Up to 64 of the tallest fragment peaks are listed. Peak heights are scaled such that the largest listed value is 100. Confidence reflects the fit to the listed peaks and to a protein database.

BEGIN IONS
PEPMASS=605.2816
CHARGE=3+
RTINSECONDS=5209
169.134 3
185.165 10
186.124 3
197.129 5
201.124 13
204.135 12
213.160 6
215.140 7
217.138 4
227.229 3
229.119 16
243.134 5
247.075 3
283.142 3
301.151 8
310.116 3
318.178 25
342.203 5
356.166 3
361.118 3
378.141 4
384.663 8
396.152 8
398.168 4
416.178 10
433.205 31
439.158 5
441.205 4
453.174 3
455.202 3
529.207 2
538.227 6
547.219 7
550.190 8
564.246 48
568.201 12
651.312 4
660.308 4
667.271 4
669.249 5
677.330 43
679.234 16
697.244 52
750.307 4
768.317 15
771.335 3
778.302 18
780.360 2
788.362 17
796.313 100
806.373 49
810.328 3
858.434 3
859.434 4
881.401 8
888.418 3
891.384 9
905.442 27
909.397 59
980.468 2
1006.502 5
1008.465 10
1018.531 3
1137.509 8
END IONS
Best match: EEHGDEVLVELMDNGK (prob. 99%)
Formula: C75H120N20O30S; Calculated monoisotopic mass: 1812.8200 Da; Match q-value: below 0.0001; Organism: Danio rerio; Precursor neutral mass: 1812.823 Da
Assignments: 185.165: VL-CO internal, 186.124: y(2)-H2O, 201.124: EV-CO internal, 204.135: y(2), 213.160: VL internal, 215.140: EL-CO internal, 229.119: EV internal, 243.134: EL internal, 247.075: MD internal, 301.151: y(3)-NH3, 310.116: HGD internal, 318.178: y(3), 342.203: EVL internal, 361.118: MDN internal, 378.141: b(3)-H2O, 396.152: b(3), 416.178: y(4)-NH3, 433.205: y(4), 439.158: EHGD internal, 453.174: b(4), 455.202: b(8)^2, 547.219: y(5)-NH3, 550.190: b(5)-H2O, 564.246: y(5), 568.201: b(5), 660.308: y(6)-NH3, 669.249: a(6), 677.330: y(6), 679.234: b(6)-H2O, 697.244: b(6), 768.317: a(7), 778.302: b(7)-H2O, 788.362: y(7)-H2O, 796.313: b(7), 806.373: y(7), 881.401: a(8), 888.418: y(8)-NH3, 891.384: b(8)-H2O, 905.442: y(8), 909.397: b(8), 980.468: a(9), 1008.465: b(9), 1018.531: y(9), 1137.509: b(10)

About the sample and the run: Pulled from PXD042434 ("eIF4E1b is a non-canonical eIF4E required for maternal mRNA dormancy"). The sample under study is from Danio rerio. Anti-GFP agarose immunoprecipitation from oocyte or embryo lysates, on-bead tryptic digestion; nanoLC (PepMap C18, 120 min gradient) on Orbitrap Exploris 480 or Orbitrap Eclipse with FAIMS, data-dependent acquisition. Enzyme: trypsin. MS2 fragmentation method: HCD.